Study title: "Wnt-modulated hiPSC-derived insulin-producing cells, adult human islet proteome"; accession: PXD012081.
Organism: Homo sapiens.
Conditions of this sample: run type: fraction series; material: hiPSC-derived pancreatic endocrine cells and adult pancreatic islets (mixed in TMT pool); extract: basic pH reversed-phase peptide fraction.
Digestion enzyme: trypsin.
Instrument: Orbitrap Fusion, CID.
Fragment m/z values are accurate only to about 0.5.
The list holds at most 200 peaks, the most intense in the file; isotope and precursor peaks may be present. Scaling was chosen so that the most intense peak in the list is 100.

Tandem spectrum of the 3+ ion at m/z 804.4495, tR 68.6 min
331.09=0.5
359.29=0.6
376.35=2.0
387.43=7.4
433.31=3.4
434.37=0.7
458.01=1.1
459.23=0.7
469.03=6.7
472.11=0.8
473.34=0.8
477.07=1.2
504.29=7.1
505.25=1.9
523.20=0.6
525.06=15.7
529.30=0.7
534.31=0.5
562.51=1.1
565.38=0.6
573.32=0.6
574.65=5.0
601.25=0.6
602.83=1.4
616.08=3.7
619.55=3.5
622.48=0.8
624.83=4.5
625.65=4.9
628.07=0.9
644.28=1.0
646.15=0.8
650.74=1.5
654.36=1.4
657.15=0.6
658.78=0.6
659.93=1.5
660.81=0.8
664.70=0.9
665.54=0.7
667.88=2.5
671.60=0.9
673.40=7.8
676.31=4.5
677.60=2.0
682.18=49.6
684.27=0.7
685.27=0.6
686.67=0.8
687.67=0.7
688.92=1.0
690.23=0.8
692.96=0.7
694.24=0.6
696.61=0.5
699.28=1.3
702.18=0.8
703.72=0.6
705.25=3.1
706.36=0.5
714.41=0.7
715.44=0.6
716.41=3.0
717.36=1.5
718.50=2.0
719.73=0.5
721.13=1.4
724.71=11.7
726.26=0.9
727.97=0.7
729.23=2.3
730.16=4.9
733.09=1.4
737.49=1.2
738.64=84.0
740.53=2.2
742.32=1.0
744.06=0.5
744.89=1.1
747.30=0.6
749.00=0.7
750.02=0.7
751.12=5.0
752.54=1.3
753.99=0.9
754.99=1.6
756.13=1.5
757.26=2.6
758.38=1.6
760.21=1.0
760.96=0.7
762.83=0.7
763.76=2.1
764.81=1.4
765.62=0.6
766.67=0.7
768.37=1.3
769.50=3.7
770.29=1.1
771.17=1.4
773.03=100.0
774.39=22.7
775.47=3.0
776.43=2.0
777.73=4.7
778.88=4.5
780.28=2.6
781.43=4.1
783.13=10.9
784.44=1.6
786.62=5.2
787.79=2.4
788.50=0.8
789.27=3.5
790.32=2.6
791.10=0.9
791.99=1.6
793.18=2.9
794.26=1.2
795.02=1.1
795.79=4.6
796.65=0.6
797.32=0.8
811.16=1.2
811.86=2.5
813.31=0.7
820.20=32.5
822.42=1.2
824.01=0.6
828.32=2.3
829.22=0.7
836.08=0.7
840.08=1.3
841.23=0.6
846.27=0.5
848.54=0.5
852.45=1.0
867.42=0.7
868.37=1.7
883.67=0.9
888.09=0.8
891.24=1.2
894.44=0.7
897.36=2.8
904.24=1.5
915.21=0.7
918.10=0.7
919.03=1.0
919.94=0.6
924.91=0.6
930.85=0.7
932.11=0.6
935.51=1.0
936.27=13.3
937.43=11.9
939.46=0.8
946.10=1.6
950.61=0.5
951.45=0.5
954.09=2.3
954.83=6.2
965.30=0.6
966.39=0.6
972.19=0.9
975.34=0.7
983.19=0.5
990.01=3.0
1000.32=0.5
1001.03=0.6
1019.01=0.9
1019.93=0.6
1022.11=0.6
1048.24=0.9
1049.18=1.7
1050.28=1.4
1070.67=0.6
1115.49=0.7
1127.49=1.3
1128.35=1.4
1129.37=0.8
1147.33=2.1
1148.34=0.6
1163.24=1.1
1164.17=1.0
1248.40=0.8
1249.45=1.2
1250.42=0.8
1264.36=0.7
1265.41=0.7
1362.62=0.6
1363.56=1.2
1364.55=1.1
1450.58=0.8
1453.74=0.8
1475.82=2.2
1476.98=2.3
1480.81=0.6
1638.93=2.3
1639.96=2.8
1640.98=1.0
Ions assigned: 433.31 -> y2; 504.29 -> y3; 676.31 -> y5; 773.03 -> y6; 936.27 -> y7; 783.13 -> y13²⁺; 624.83 -> b8²⁺; 1475.82 -> b10; 738.64 -> b10²⁺; 1638.93 -> b11; 820.20 -> b11²⁺; 990.01 -> b15²⁺; 774.39 -> y13-H2O²⁺; 828.32 -> b4-H2O; 525.06 -> y8²⁺ or b6²⁺; 682.18 -> y11²⁺ or b9²⁺; 434.37 -> y2+i; 505.25 -> y3+i; 829.22 -> b4-H2O+i; 1476.98 -> b10+i; 1639.96 -> b11+i
ID: [TMT6plex]-K[TMT6plex]TSASDVTNIYPGDAGK[TMT6plex]
Probability: 99%
Next best: none in contention
Modified residues: a TMT 6/10/11-plex tag on the N-terminus, a TMT 6/10/11-plex tag on K1 and a TMT 6/10/11-plex tag on K17
Chemical formula: C97[13C]12H178N23[15N]3O34
Share of listed intensity explained: 56%
Bonds covered: 7 of 16
Residues whose order the peaks leave open: K1-A4, S5-T8, N9-I10, G13-D14, G16-K17